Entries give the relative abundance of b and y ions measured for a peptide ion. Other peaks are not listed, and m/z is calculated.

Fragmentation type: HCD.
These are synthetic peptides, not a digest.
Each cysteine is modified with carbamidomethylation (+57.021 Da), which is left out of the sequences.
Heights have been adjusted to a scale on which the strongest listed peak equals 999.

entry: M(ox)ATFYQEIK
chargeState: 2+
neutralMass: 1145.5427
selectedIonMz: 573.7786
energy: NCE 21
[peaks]
	peak 147.113 I=170 <y1>
	peak 219.080 I=949 <b2>
	peak 260.197 I=150 <y2>
	peak 320.127 I=220 <b3>
	peak 389.239 I=110 <y3>
	peak 464.742 I=10 <y7++>
	peak 467.196 I=30 <b4>
	peak 517.298 I=180 <y4>
	peak 630.259 I=50 <b5>
	peak 680.361 I=340 <y5>
	peak 758.318 I=20 <b6>
	peak 827.430 I=619 <y6>
	peak 887.360 I=80 <b7>
	peak 928.477 I=999 <y7>
	peak 999.515 I=140 <y8>
	peak 1000.444 I=120 <b8>

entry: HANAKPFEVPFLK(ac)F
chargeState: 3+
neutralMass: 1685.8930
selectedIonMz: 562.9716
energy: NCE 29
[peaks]
	peak 166.086 I=959 <y1>
	peak 209.103 I=390 <b2>
	peak 323.146 I=80 <b3>
	peak 336.192 I=739 <y2>
	peak 383.703 I=40 <b7++>
	peak 394.183 I=180 <b4>
	peak 448.225 I=40 <b8++>
	peak 449.276 I=30 <y3>
	peak 497.759 I=460 <b9++>
	peak 522.278 I=200 <b5>
	peak 546.285 I=330 <b10++>
	peak 583.318 I=20 <y9++>
	peak 619.331 I=10 <b6>
	peak 619.819 I=999 <b11++>
	peak 676.362 I=969 <b12++>
	peak 693.397 I=40 <y5>
	peak 761.414 I=110 <b13++>
	peak 766.399 I=80 <b7>
	peak 895.442 I=130 <b8>
	peak 994.510 I=849 <b9>
	peak 1165.629 I=20 <y9>
	peak 1238.632 I=70 <b11>
	peak 1351.716 I=40 <b12>

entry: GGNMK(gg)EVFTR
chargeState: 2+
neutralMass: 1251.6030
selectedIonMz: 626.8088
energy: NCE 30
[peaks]
	peak 115.050 I=60 <b2>
	peak 175.119 I=150 <y1>
	peak 229.093 I=350 <b3>
	peak 276.167 I=250 <y2>
	peak 360.134 I=80 <b4>
	peak 423.235 I=559 <y3>
	peak 447.246 I=90 <y6++>
	peak 512.766 I=380 <y7++>
	peak 522.303 I=410 <y4>
	peak 569.787 I=829 <y8++>
	peak 598.298 I=300 <y9++>
	peak 602.271 I=140 <b5>
	peak 651.346 I=999 <y5>
	peak 731.314 I=60 <b6>
	peak 830.383 I=80 <b7>
	peak 893.484 I=609 <y6>
	peak 1024.524 I=150 <y7>
	peak 1078.499 I=20 <b9>
	peak 1138.567 I=20 <y8>

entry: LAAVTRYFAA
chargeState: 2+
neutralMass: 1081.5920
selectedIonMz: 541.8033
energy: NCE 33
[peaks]
	peak 161.092 I=170 <y2>
	peak 185.128 I=799 <b2>
	peak 256.166 I=460 <b3>
	peak 306.695 I=20 <b6++>
	peak 308.160 I=10 <y3>
	peak 314.166 I=90 <y5++>
	peak 355.234 I=20 <b4>
	peak 388.227 I=20 <b7++>
	peak 471.224 I=10 <y4>
	peak 612.383 I=60 <b6>
	peak 627.325 I=70 <y5>
	peak 728.373 I=539 <y6>
	peak 775.446 I=80 <b7>
	peak 827.441 I=390 <y7>
	peak 898.478 I=999 <y8>
	peak 922.515 I=110 <b8>
	peak 969.515 I=380 <y9>
	peak 993.552 I=30 <b9>

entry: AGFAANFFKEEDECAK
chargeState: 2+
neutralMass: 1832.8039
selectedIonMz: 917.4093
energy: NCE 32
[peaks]
	peak 129.066 I=40 <b2>
	peak 147.113 I=310 <y1>
	peak 218.150 I=340 <y2>
	peak 276.134 I=999 <b3>
	peak 347.171 I=509 <b4>
	peak 378.181 I=480 <y3>
	peak 418.208 I=190 <b5>
	peak 504.719 I=40 <y8++>
	peak 507.223 I=519 <y4>
	peak 532.251 I=110 <b6>
	peak 578.253 I=60 <y9++>
	peak 622.250 I=310 <y5>
	peak 651.787 I=60 <y10++>
	peak 664.301 I=40 <b12++>
	peak 708.809 I=200 <y11++>
	peak 744.327 I=250 <y12++>
	peak 751.293 I=370 <y6>
	peak 779.846 I=260 <y13++>
	peak 826.388 I=50 <b8>
	peak 853.380 I=140 <y14++>
	peak 880.335 I=609 <y7>
	peak 881.891 I=110 <y15++>
	peak 954.483 I=30 <b9>
	peak 1008.430 I=639 <y8>
	peak 1083.526 I=90 <b10>
	peak 1155.499 I=749 <y9>
	peak 1212.568 I=70 <b11>
	peak 1302.567 I=480 <y10>
	peak 1327.595 I=160 <b12>
	peak 1416.610 I=430 <y11>
	peak 1456.638 I=70 <b13>
	peak 1487.647 I=330 <y12>
	peak 1558.684 I=90 <y13>
	peak 1616.669 I=20 <b14>
	peak 1687.706 I=20 <b15>

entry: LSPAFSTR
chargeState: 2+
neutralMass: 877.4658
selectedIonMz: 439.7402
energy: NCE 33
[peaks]
	peak 175.119 I=130 <y1>
	peak 201.123 I=150 <b2>
	peak 276.167 I=30 <y2>
	peak 339.682 I=639 <y6++>
	peak 363.199 I=200 <y3>
	peak 383.198 I=30 <y7++>
	peak 510.267 I=879 <y4>
	peak 581.304 I=999 <y5>
	peak 678.357 I=769 <y6>
	peak 765.389 I=110 <y7>

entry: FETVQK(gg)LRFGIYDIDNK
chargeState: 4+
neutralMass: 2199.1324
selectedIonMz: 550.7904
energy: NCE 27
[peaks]
	peak 147.113 I=70 <y1>
	peak 245.137 I=60 <y4++>
	peak 261.156 I=380 <y2>
	peak 277.118 I=450 <b2>
	peak 302.650 I=30 <y5++>
	peak 376.183 I=440 <y3>
	peak 378.166 I=210 <b3>
	peak 384.182 I=300 <y6++>
	peak 440.724 I=10 <y7++>
	peak 440.907 I=20 <b10+++>
	peak 477.234 I=70 <b4>
	peak 478.602 I=30 <b11+++>
	peak 489.267 I=500 <y4>
	peak 532.623 I=30 <y12+++>
	peak 532.956 I=30 <b12+++>
	peak 558.812 I=40 <b8++>
	peak 571.298 I=70 <b13+++>
	peak 575.309 I=30 <y13+++>
	peak 604.294 I=999 <y5>
	peak 605.293 I=320 <b5>
	peak 608.332 I=60 <y14+++>
	peak 608.993 I=20 <b14+++>
	peak 620.820 I=100 <y10++>
	peak 632.346 I=30 <b9++>
	peak 642.014 I=150 <y15+++>
	peak 660.857 I=170 <b10++>
	peak 677.362 I=200 <y11++>
	peak 685.029 I=30 <y16+++>
	peak 685.350 I=30 <b16+++>
	peak 717.399 I=340 <b11++>
	peak 767.357 I=430 <y6>
	peak 798.431 I=140 <y12++>
	peak 798.930 I=140 <b12++>
	peak 847.431 I=40 <b6>
	peak 856.444 I=200 <b13++>
	peak 862.460 I=210 <y13++>
	peak 911.994 I=30 <y14++>
	peak 937.463 I=10 <y8>
	peak 960.515 I=10 <b7>
	peak 1084.531 I=20 <y9>
	peak 1320.706 I=20 <b10>

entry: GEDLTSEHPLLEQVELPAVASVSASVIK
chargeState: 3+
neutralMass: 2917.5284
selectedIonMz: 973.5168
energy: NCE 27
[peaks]
	peak 147.113 I=20 <y1>
	peak 187.071 I=20 <b2>
	peak 260.197 I=30 <y2>
	peak 302.098 I=50 <b3>
	peak 359.265 I=20 <y3>
	peak 415.182 I=40 <b4>
	peak 446.297 I=40 <y4>
	peak 516.230 I=40 <b5>
	peak 517.334 I=40 <y5>
	peak 564.835 I=460 <y12++>
	peak 604.366 I=90 <y6>
	peak 621.377 I=90 <y13++>
	peak 661.317 I=30 <b12++>
	peak 703.435 I=60 <y7>
	peak 725.346 I=180 <b13++>
	peak 774.881 I=140 <b14++>
	peak 790.467 I=190 <y8>
	peak 839.402 I=210 <b15++>
	peak 861.504 I=260 <y9>
	peak 869.364 I=40 <b8>
	peak 895.944 I=110 <b16++>
	peak 944.470 I=20 <b17++>
	peak 960.572 I=130 <y10>
	peak 979.989 I=20 <b18++>
	peak 1029.523 I=30 <b19++>
	peak 1031.609 I=80 <y11>
	peak 1065.042 I=20 <b20++>
	peak 1079.500 I=30 <b10>
	peak 1128.662 I=999 <y12>
	peak 1192.584 I=80 <b11>
	peak 1241.746 I=80 <y13>
	peak 1321.627 I=90 <b12>
	peak 1370.789 I=80 <y14>
	peak 1449.686 I=70 <b13>
	peak 1469.857 I=20 <y15>
	peak 1548.754 I=30 <b14>
	peak 1677.797 I=70 <b15>
	peak 1790.881 I=140 <b16>

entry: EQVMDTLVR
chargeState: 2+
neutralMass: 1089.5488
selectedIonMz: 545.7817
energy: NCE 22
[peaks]
	peak 175.119 I=190 <y1>
	peak 258.108 I=310 <b2>
	peak 274.187 I=140 <y2>
	peak 357.177 I=120 <b3>
	peak 367.697 I=50 <y6++>
	peak 387.271 I=130 <y3>
	peak 417.231 I=230 <y7++>
	peak 481.260 I=30 <y8++>
	peak 488.217 I=10 <b4>
	peak 488.319 I=300 <y4>
	peak 603.346 I=809 <y5>
	peak 734.387 I=999 <y6>
	peak 833.455 I=639 <y7>

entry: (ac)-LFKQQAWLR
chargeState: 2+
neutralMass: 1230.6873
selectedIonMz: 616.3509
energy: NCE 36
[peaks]
	peak 175.119 I=370 <y1>
	peak 288.203 I=160 <y2>
	peak 303.170 I=50 <b2>
	peak 401.222 I=10 <y6++>
	peak 431.265 I=20 <b3>
	peak 465.269 I=360 <y7++>
	peak 474.282 I=170 <y3>
	peak 538.804 I=250 <y8++>
	peak 545.319 I=290 <y4>
	peak 559.324 I=70 <b4>
	peak 673.378 I=480 <y5>
	peak 687.382 I=10 <b5>
	peak 758.420 I=20 <b6>
	peak 801.437 I=999 <y6>
	peak 929.532 I=330 <y7>
	peak 1076.600 I=120 <y8>

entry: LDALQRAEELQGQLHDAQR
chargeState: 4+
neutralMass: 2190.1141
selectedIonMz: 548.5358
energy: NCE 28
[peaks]
	peak 175.119 I=21 <y1>
	peak 229.118 I=247 <b2>
	peak 300.155 I=93 <b3>
	peak 313.654 I=51 <y5++>
	peak 370.196 I=31 <y6++>
	peak 374.215 I=31 <y3>
	peak 413.239 I=10 <b4>
	peak 462.736 I=93 <y8++>
	peak 489.242 I=62 <y4>
	peak 513.764 I=21 <b9++>
	peak 526.765 I=41 <y9++>
	peak 550.948 I=51 <y14+++>
	peak 583.307 I=62 <y10++>
	peak 593.635 I=288 <y15+++>
	peak 626.300 I=134 <y5>
	peak 631.329 I=258 <y16+++>
	peak 647.829 I=51 <y11++>
	peak 655.008 I=999 <y17+++>
	peak 693.351 I=937 <y18+++>
	peak 712.350 I=21 <y12++>
	peak 739.385 I=51 <y6>
	peak 747.868 I=21 <y13++>
	peak 867.443 I=10 <y7>
	peak 924.465 I=82 <y8>
	peak 1026.521 I=41 <b9>

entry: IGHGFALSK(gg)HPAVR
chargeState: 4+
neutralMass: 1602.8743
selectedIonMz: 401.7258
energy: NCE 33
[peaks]
	peak 171.113 I=10 <b2>
	peak 175.119 I=120 <y1>
	peak 221.642 I=130 <y4++>
	peak 274.187 I=60 <y2>
	peak 290.172 I=110 <y5++>
	peak 308.172 I=40 <b3>
	peak 345.224 I=100 <y3>
	peak 365.193 I=40 <b4>
	peak 392.211 I=20 <b8++>
	peak 411.241 I=50 <y6++>
	peak 442.277 I=999 <y4>
	peak 454.757 I=210 <y7++>
	peak 478.597 I=80 <y12+++>
	peak 497.604 I=40 <y13+++>
	peak 511.299 I=90 <y8++>
	peak 512.262 I=60 <b5>
	peak 513.280 I=10 <b9++>
	peak 546.817 I=40 <y9++>
	peak 579.336 I=390 <y5>
	peak 583.299 I=220 <b6>
	peak 620.352 I=50 <y10++>
	peak 630.336 I=20 <b11++>
	peak 648.862 I=60 <y11++>
	peak 696.383 I=20 <b7>
	peak 821.474 I=30 <y6>
	peak 908.506 I=80 <y7>
	peak 1021.590 I=10 <y8>
	peak 1092.627 I=10 <y9>

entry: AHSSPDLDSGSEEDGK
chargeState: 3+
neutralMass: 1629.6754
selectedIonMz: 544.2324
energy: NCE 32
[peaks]
	peak 147.113 I=30 <y1>
	peak 204.134 I=260 <y2>
	peak 209.103 I=340 <b2>
	peak 240.614 I=30 <b5++>
	peak 289.127 I=10 <y5++>
	peak 296.135 I=110 <b3>
	peak 298.127 I=60 <b6++>
	peak 319.161 I=170 <y3>
	peak 332.643 I=50 <y6++>
	peak 354.669 I=80 <b7++>
	peak 383.167 I=210 <b4>
	peak 404.670 I=50 <y8++>
	peak 412.183 I=60 <b8++>
	peak 448.204 I=150 <y4>
	peak 455.699 I=30 <b9++>
	peak 480.220 I=10 <b5>
	peak 518.725 I=10 <y10++>
	peak 577.246 I=250 <y5>
	peak 595.247 I=999 <b6>
	peak 664.278 I=310 <y6>
	peak 708.331 I=200 <b7>
	peak 721.300 I=529 <y7>
	peak 808.332 I=450 <y8>
	peak 823.358 I=210 <b8>
	peak 910.390 I=10 <b9>
	peak 923.359 I=230 <y9>
	peak 967.412 I=10 <b10>
	peak 1036.443 I=20 <y10>